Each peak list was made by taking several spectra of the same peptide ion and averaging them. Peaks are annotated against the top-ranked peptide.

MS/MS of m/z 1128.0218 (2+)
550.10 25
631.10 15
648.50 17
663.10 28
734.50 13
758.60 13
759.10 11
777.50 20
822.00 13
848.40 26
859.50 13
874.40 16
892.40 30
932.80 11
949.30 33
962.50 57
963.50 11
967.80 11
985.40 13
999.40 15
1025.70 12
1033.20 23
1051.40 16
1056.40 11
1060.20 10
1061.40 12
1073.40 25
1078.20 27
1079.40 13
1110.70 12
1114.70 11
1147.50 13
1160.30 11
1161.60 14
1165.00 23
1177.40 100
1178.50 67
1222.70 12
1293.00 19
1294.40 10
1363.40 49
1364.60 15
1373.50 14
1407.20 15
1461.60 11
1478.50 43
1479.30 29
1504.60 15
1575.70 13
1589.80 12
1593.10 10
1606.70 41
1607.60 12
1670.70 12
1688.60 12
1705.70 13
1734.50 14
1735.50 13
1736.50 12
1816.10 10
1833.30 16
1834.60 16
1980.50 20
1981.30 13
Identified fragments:
y_4 550.10
y_5 663.10
y_7 848.40
y_8 962.50
y_10 1177.40
y_11 1363.40
y_12 1478.50
y_13 1606.70
y_14 1734.50
y_15^2 949.30
b_7 892.40
b_8 1078.20
b_11 1407.20
b_14 1705.70
b_16 1980.50
y_9-NH3 1073.40
y_10-NH3 1160.30
b_5-H2O 631.10
b_6-H2O 759.10
b_8-H2O 1060.20
b_8-NH3 1061.40
b_14-NH3 1688.60
y_8 13C 963.50
y_10 13C 1178.50
y_11 13C 1364.60
y_12 13C 1479.30
y_13 13C 1607.60
y_14 13C 1735.50
b_16 13C 1981.30
Match: EEVYQQDWSQNNALQFQK
Confidence: 99%
Chemical formula: C99H143N27O34; Intensity explained: 62%; Bonds covered: 11 of 17; Protein: Glutamate receptor ionotropic, NMDA 2A (Grin2a, Q00959); Location: 1264-1281; Taxon: Rattus norvegicus; Residues the ladder does not order: E1-V3, S9-Q10, N12-A13, Q15-F16, Q17-K18

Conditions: Organism(s): Rattus norvegicus. Fragmentation technique: CID. Fragment m/z values are accurate only to about 0.5.